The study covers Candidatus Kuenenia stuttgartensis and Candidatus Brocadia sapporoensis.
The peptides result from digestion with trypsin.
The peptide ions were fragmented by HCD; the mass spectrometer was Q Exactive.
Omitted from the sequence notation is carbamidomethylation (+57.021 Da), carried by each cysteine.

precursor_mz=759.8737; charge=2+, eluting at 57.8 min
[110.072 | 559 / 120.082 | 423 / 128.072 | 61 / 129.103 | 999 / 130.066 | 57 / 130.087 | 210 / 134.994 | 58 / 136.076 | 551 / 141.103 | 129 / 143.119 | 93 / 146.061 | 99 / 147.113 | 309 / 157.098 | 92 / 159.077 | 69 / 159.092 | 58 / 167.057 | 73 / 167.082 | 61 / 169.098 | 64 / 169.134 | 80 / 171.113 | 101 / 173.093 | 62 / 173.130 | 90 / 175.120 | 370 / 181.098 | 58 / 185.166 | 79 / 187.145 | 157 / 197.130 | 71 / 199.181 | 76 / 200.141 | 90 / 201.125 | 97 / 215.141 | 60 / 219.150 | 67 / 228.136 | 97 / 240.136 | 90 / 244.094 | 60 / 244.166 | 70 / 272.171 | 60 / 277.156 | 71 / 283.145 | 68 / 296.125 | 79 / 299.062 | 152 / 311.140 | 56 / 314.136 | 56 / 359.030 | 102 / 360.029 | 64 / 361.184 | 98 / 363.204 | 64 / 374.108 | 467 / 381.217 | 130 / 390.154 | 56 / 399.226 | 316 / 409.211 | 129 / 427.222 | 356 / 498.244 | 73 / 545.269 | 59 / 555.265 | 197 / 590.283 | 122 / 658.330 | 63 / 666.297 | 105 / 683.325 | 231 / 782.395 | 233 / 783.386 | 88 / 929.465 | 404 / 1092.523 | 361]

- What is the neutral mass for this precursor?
  Take the m/z, subtract 1.00728, multiply what remains by 2, and you get 1517.733 Da.

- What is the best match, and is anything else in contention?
  (-17.03)-QTTIYFVQGHGER
Assignment confidence: high
Other contenders: -

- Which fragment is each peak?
  175.120 is y1, 361.184 is y3, 498.244 is y4, 555.265 is y5, 683.325 is y6, 782.395 is y7, 929.465 is y8, 1092.523 is y9, 314.136 is b3, 427.222 is b4, 590.283 is b5, 666.297 is y6-17, 296.125 is b3-18, 409.211 is b4-18, 399.226 is a4, 187.145 is internal TI-28, 197.130 is internal TI-18, 200.141 is internal VQ-28, 215.141 is internal TI, 228.136 is internal VQ, 277.156 is internal IY, 283.145 is internal YF-28, 311.140 is internal YF, 110.072 is immonium H, 120.082 is immonium F, 136.076 is immonium Y

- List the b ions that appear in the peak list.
  b3, b4 and b5.